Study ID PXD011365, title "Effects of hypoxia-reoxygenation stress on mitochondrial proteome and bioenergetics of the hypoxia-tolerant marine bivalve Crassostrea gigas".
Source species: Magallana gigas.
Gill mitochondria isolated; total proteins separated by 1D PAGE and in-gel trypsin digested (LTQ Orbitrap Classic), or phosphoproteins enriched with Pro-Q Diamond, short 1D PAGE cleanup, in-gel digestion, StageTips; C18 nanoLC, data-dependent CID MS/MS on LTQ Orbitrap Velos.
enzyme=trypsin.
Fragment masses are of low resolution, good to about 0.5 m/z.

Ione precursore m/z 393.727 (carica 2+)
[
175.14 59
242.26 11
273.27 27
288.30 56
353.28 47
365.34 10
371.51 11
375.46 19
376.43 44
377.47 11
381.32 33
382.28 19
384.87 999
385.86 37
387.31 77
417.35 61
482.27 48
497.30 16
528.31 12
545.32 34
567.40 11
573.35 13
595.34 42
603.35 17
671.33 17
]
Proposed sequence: none found
Measured neutral mass: 785.439 Da